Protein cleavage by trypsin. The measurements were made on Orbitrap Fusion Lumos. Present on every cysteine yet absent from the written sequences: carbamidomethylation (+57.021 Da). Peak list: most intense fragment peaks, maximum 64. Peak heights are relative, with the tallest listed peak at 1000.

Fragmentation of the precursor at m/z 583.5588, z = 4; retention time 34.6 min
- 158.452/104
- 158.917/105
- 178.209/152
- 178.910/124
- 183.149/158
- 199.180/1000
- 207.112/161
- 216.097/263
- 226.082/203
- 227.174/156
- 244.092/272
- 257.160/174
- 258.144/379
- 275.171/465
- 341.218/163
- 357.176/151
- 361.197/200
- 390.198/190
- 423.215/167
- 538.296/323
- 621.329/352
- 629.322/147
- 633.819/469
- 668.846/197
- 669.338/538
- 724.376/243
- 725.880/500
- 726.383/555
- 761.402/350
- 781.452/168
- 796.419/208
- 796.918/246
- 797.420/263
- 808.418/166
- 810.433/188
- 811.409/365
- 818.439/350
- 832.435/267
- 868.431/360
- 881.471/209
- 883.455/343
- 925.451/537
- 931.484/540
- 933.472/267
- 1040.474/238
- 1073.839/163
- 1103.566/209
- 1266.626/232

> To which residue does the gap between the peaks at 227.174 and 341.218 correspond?
The spacing comes out at 114.044. That corresponds to asparagine (N), residue mass 114.043.

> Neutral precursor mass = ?
The expression (m/z − 1.00728) × 4 evaluates to 2330.206 Da.

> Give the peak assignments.
m/z 275.171: y2
m/z 390.198: y3
m/z 818.439: y7
m/z 1103.566: y10
m/z 1266.626: y11
m/z 633.819: y11^2
m/z 669.338: y12^2
m/z 725.880: y13^2
m/z 761.402: y14^2
m/z 796.918: y15^2
m/z 832.435: y16^2
m/z 931.484: y18^2
m/z 621.329: y18^3
m/z 227.174: b2
m/z 341.218: b3
m/z 810.433: b8
m/z 881.471: b9
m/z 257.160: y2-H2O
m/z 258.144: y2-NH3
m/z 199.180: a2
m/z 216.097: NE-CO internal
m/z 226.082: NE-H2O internal
m/z 244.092: NE internal
m/z 357.176: INE internal
m/z 726.383: y13^2 isotope
m/z 797.420: y15^2 isotope

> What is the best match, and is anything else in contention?
IINEPTAAALAYGLDKKGN(+0.98)DQK
Probability: 95%

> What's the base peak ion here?
m/z 199.180 is labelled a2, which refers to the first 2 residues (II), charge 1+, minus CO.

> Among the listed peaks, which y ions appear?
y2, y3, y7, y10, y11, y12, y13, y14, y15, y16 and y18.

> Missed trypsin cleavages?
2 missed: after K16 and K17.